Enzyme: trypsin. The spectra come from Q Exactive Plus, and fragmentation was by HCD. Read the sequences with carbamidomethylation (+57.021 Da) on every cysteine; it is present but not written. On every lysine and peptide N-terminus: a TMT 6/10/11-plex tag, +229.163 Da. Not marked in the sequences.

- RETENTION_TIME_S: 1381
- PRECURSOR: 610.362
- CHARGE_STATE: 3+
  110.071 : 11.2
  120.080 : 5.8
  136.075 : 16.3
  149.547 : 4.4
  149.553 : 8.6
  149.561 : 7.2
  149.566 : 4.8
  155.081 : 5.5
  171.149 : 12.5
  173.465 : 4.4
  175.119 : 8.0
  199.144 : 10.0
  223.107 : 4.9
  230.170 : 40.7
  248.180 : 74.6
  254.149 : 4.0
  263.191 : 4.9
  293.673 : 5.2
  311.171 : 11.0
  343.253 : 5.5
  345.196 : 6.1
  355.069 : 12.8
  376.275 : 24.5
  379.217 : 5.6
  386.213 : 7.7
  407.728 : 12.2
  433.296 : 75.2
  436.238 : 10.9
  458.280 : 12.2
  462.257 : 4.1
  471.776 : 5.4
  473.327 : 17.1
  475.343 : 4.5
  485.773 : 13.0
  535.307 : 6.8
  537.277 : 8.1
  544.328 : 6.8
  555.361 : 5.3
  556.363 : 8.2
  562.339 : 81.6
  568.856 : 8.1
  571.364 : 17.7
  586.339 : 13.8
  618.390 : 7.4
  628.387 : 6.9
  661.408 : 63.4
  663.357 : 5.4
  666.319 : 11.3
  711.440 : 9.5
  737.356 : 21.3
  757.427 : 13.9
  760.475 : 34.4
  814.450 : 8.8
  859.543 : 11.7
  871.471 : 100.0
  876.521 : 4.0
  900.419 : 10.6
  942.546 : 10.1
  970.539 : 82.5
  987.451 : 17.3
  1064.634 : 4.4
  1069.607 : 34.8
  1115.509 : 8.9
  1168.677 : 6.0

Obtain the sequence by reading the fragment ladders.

The precursor m/z of 610.362 at charge 3+ translates to a neutral mass of 1828.064 Da.

y-ion series, C-terminus onward, starting at 19.018 (water plus a proton):
y1 376.275: +357.257 = K(+229.16)
y2 433.296: +57.021 = G
y3 562.339: +129.043 = E
y4 661.408: +99.069 = V
y5 760.475: +99.067 = V
y6 859.543: +99.068 = V
Step from the last y ion to MH+: 969.53 = a gap that this step does not resolve

b ladder (N-terminus first), start = proton (1.007):
b2 458.280: +457.273 = a gap consistent with D + L/I, or E + V, or M + P, after taking off the terminal +229.16
b3 571.364: +113.084 = L/I
b4 628.387: +57.023 = G
b5 757.427: +129.040 = E
b6 814.450: +57.023 = G
b7 871.471: +57.021 = G
b8 970.539: +99.068 = V
b9 1069.607: +99.068 = V
b10 1168.677: +99.070 = V

These steps get as far as [457.273 Da]LGEGGVVVVEGK, leaving the gaps open. I and L are not distinguished.

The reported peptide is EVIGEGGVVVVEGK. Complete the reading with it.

Gap 457.273 -> [TMT6plex]-EV (457.274)
Calculated mass 1828.071 Da; observed 1828.064 Da.

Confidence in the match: almost certain
Annotated peaks: 171.149 [internal VV-CO]; 199.144 [internal VV]; 230.170 [intact tag]; 376.275 [y1]; 433.296 [y2]; 458.280 [b2]; 544.328 [y3-H2O]; 562.339 [y3]; 571.364 [b3]; 628.387 [b4]; 661.408 [y4]; 757.427 [b5]; 760.475 [y5]; 814.450 [b6]; 859.543 [y6]; 871.471 [b7]; 942.546 [a8]; 970.539 [b8]; 1069.607 [b9]; 1168.677 [b10]